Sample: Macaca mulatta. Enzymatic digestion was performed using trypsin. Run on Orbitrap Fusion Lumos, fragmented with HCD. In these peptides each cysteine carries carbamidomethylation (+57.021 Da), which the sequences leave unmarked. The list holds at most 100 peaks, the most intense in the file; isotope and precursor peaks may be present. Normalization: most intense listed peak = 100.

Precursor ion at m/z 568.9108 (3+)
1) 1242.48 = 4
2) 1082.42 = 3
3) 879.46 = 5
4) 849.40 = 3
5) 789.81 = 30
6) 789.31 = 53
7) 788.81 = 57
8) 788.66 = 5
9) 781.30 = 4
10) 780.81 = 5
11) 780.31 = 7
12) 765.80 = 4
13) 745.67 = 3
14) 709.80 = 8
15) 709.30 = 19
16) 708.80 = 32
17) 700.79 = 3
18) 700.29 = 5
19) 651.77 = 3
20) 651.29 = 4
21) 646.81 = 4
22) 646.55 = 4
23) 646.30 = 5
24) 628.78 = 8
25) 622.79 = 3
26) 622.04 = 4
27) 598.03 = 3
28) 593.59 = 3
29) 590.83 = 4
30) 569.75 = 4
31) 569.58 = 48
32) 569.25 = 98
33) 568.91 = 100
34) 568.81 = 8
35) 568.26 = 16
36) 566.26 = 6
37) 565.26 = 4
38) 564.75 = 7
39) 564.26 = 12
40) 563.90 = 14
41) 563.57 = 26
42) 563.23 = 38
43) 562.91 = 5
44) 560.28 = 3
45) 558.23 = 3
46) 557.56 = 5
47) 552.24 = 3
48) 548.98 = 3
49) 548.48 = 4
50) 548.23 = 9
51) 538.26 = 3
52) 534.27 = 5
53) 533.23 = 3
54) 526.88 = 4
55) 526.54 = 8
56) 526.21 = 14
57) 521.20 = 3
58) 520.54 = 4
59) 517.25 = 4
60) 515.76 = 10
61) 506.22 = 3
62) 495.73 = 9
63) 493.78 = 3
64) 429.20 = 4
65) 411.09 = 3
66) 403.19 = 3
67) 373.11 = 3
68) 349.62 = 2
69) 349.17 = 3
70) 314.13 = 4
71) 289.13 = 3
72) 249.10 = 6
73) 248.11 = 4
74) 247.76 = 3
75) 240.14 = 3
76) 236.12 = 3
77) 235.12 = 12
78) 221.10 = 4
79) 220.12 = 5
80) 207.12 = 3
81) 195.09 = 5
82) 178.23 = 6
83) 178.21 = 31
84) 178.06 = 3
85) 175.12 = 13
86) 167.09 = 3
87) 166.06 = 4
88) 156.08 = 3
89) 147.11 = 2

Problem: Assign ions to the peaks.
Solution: 175.12 y1, 517.25 y4, 646.30 y5, 495.73 y8++, 564.26 y9++, 628.78 y10++, 708.80 y11++, 788.81 y12++, 526.21 y12+++, 289.13 b2, 700.29 b11++, 765.80 b12++, 780.31 y12-NH3++, 349.62 b5-NH3++, 521.20 b8-H2O++, 563.23 precursor-NH3+++, 568.91 precursor+++, 167.09 int(HG-CO), 195.09 int(HG), 526.54 y12+++ iso1, 526.88 y12+++ iso2, 563.57 precursor-NH3+++ iso1, 563.90 precursor-NH3+++ iso2, 569.25 precursor+++ iso1, 569.58 precursor+++ iso2, 700.79 b11++ iso1, 709.30 y11++ iso1, 709.80 y11++ iso2, 780.81 y12-NH3++ iso1, 781.30 y12-NH3++ iso2, 789.31 y12++ iso1, 789.81 y12++ iso2

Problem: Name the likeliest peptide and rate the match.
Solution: KCCEHGMRENPMR
Posterior probability: 99%